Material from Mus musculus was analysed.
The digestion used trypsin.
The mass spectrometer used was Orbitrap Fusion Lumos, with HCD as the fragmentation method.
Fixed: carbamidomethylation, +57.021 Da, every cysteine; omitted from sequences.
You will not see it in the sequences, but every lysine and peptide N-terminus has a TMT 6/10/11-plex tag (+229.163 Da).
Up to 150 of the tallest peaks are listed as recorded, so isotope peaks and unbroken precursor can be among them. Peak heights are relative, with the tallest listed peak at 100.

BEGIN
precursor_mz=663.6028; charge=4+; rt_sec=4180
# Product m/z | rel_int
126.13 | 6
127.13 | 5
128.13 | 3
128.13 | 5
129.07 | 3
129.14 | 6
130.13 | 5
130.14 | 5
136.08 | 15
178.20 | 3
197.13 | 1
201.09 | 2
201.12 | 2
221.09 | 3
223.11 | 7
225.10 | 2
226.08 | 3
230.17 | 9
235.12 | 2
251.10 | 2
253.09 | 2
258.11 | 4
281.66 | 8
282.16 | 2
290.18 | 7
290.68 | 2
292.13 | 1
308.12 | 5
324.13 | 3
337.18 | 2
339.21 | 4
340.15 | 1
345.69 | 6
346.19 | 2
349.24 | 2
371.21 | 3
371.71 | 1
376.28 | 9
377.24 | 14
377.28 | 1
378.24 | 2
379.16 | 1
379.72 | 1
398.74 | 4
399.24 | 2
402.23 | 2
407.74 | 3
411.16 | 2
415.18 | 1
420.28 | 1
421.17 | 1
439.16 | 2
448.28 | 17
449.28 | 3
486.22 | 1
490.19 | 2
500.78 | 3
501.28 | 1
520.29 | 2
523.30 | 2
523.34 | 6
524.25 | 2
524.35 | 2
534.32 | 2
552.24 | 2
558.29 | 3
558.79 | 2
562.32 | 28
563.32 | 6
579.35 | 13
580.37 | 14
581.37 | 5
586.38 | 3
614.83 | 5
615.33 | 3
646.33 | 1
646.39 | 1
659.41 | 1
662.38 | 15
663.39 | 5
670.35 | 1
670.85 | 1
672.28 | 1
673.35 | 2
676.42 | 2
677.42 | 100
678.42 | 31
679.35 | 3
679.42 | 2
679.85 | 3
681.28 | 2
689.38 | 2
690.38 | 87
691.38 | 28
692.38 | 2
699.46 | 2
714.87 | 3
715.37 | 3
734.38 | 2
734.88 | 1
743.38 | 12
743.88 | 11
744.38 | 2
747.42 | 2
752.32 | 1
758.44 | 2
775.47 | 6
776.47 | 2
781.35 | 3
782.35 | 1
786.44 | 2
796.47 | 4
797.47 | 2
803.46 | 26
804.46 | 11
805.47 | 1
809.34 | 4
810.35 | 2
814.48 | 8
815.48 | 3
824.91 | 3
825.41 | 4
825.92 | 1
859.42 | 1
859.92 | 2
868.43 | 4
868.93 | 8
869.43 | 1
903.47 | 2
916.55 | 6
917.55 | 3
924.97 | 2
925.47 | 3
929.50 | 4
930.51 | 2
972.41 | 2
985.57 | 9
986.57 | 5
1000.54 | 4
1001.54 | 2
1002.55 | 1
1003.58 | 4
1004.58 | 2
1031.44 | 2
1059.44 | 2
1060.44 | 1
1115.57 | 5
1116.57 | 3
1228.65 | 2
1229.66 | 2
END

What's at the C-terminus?
Lysine [K].

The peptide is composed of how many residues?
It contains 20 residues.

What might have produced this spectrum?
FANQILSYGAELDADHPGFK, confident

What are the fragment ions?
mz,ion
126.13,tag reporter
127.13,tag reporter
128.13,tag reporter
128.13,tag reporter
129.07,int. GA
129.14,tag reporter
130.13,tag reporter
130.14,tag reporter
136.08,immonium Y
201.09,int. AE
201.12,int. LS
221.09,int. YG
223.11,int. SY-CO
225.10,int. DH-CO
230.17,cleaved tag
235.12,int. HP
251.10,int. SY
253.09,int. DH
258.11,int. GAE
292.13,int. YGA
308.12,int. SYG
324.13,int. ADH
339.21,y4^2
349.24,a1
376.28,y1
377.24,b1
377.28,y1+i
378.24,b1+i
379.16,int. SYGA
407.74,y5^2
415.18,int. LDAD
420.28,a2
421.17,int. YGAE
439.16,int. DADH
448.28,b2
449.28,b2+i
500.78,y7^2
501.28,y7^2+i
523.34,y2
524.35,y2+i
534.32,a3
558.29,y8^2
558.79,y8^2+i
562.32,b3
563.32,b3+i
580.37,y3
581.37,y3+i
614.83,y9^2
615.33,y9^2+i
659.41,y4-H2O
662.38,a4
663.39,a4+i
670.35,y10-H2O^2
670.85,y10-H2O^2+i
673.35,b4-NH3
677.42,y4
678.42,y4+i
679.35,y10^2
679.42,y4+2i
679.85,y10^2+i
690.38,b4
691.38,b4+i
692.38,b4+2i
714.87,y11^2
715.37,y11^2+i
734.38,y12-H2O^2
734.88,y12-H2O^2+i
743.38,y12^2
743.88,y12^2+i
744.38,y12^2+2i
775.47,a5
776.47,a5+i
786.44,b5-NH3
803.46,b5
804.46,b5+i
805.47,b5+2i
814.48,y5
815.48,y5+i
824.91,y13^2
825.41,y13^2+i
825.92,y13^2+2i
859.42,y14-H2O^2
859.92,y14-H2O^2+i
868.43,y14^2
868.93,y14^2+i
869.43,y14^2+2i
916.55,b6
917.55,b6+i
924.97,y15^2
925.47,y15^2+i
929.50,y6
930.51,y6+i
985.57,b7-H2O
986.57,b7-H2O+i
1000.54,y7
1001.54,y7+i
1002.55,y7+2i
1003.58,b7
1004.58,b7+i
1115.57,y8
1116.57,y8+i
1228.65,y9
1229.66,y9+i